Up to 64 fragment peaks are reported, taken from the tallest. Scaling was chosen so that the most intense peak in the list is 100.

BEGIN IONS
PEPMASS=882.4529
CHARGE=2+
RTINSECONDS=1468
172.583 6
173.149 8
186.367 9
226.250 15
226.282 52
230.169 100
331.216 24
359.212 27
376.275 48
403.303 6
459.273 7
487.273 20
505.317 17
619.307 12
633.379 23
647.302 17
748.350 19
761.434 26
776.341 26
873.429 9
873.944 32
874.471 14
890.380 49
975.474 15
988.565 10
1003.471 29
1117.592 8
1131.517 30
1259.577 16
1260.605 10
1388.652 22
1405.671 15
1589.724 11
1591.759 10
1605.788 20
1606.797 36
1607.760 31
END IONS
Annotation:
| m/z | ion |
|---|---|
| 376.275 | y1 +K[+229.1629] |
| 505.317 | y2 +E |
| 633.379 | y3 +Q |
| 761.434 | y4 +Q |
| 988.565 | y6 +NL |
| 1117.592 | y7 +E |
| 1405.671 | y9 +QC[+57.0215] |
| 359.212 | b1 +[+229.1629]-E |
| 487.273 | b2 +Q |
| 647.302 | b3 +C[+57.0215] |
| 776.341 | b4 +E |
| 890.380 | b5 +N |
| 1003.471 | b6 +L |
| 1131.517 | b7 +Q |
| 1259.577 | b8 +Q |
| 1388.652 | b9 +E |
| 1260.605 | y8-NH3 |
| 331.216 | a1 |
| 459.273 | a2 |
| 619.307 | a3 |
| 748.350 | a4 |
| 975.474 | a6 |
| 873.944 | parent-NH3++ |
| 230.169 | intact tag |
Proposed sequence: [+229.1629]-EQC[+57.0215]ENLQQEK[+229.1629] (0.99)
Modifications: a TMT 6/10/11-plex tag on the N-terminus, carbamidomethylation on C3 and a TMT 6/10/11-plex tag on K10 | Share of listed intensity explained: 73% | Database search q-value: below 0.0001 | Stretches of unproven order: none

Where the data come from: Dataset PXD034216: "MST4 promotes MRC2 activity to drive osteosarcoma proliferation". The sample was obtained from Homo sapiens. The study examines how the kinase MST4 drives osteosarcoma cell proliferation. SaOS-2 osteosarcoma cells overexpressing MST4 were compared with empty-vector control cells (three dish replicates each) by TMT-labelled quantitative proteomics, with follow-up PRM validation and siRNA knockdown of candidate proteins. Enzyme used for proteolysis: trypsin. Spectra were recorded on Orbitrap Fusion using HCD fragmentation.